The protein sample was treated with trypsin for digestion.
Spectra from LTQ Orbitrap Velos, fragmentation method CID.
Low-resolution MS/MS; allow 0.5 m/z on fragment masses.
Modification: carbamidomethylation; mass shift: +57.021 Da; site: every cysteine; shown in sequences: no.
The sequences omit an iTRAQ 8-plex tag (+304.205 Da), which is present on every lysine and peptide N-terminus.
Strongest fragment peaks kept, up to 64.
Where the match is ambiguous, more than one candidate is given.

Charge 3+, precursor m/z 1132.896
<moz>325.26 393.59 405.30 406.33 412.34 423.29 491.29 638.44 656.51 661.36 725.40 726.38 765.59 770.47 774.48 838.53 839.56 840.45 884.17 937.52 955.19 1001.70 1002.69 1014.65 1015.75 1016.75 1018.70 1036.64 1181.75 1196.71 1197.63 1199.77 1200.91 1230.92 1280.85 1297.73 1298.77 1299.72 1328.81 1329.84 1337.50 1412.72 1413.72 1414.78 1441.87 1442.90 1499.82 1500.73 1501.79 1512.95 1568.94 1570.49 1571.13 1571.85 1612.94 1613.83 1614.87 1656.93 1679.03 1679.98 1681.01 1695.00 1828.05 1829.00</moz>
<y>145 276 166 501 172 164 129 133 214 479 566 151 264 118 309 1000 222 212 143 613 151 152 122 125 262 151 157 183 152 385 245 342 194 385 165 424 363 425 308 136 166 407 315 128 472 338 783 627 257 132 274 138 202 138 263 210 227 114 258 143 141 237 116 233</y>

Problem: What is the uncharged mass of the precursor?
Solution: With 1.00728 as the proton mass, (m/z − 1.00728) × 3 = 3395.666 Da.

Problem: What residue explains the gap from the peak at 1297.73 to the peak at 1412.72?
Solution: Gap 114.99: aspartate (D), residue mass 115.03.

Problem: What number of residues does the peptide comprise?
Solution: 27 amino acid residues.

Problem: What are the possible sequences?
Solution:
#1 TLHETELAELQSQISDTCVVLSM(ox)DNSR (confidence 0.90)

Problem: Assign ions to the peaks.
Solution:
b4++ 393.59
b1 406.33
y4 491.29
y5 638.44
b3 656.51
y6 725.40
y6 13C 726.38
y7 838.53
y7 13C 839.56
b13-H2O++ 884.17
y8 937.52
b6 1015.75
b6 13C 1016.75
y9-H2O 1018.70
y9 1036.64
y10 1196.71
y10 13C 1197.63
b8 1199.77
b8 13C 1200.91
b19++ 1230.92
y11 1297.73
y11 13C 1298.77
b9 1328.81
b9 13C 1329.84
y12 1412.72
y12 13C 1413.72
b10 1441.87
b10 13C 1442.90
y13 1499.82
y13 13C 1500.73
y14 1612.94
y14 13C 1613.83
b12 1656.93
y16 1828.05

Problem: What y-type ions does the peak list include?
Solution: y4, y5, y6, y7, y8, y9, y10, y11, y12, y13, y14 and y16.